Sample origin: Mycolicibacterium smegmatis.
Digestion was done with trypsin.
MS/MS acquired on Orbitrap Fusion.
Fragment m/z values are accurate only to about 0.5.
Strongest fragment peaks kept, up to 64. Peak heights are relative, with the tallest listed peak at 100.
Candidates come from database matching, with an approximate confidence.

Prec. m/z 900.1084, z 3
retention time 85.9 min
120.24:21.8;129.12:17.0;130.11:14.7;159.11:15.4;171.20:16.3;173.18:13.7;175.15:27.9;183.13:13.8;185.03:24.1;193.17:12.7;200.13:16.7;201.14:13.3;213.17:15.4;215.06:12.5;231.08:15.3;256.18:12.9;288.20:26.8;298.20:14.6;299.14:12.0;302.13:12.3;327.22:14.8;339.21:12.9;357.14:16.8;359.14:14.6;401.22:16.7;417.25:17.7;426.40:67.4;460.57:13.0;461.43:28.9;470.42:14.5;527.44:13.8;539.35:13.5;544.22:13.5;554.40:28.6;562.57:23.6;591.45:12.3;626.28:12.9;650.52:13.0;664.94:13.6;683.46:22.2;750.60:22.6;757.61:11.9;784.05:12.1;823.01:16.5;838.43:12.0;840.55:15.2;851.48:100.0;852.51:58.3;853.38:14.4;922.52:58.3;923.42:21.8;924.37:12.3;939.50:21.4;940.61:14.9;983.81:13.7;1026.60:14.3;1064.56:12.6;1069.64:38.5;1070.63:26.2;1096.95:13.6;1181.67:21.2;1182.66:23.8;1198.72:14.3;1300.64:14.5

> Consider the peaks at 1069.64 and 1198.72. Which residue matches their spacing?
The match is glutamate (E): gap 129.08, residue mass 129.04.

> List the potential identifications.
TPDSPTQLVGGAGFATEFAPAEHLER (prob. 99%)

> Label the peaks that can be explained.
851.48 y7+; 426.40 y7++; 922.52 y8+; 852.51 y7+ 13C; 1069.64 y9+; 554.40 y4+; 175.15 y1+; 1070.63 y9+ 13C; 683.46 y5+; 923.42 y8+ 13C; 120.24 imm. F; 939.50 b9+; 1181.67 b13+; 417.25 y3+; 401.22 b4+; 171.20 a2+; 840.55 b8+; 940.61 b9+ 13C; 1198.72 y10+; 664.94 b14++; 650.52 y11++; 591.45 b13++

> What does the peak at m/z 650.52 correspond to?
Identity of m/z 650.52: y11++ - the last 11 residues (TEFAPAEHLER), charge 2+.

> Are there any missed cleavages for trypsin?
It has none.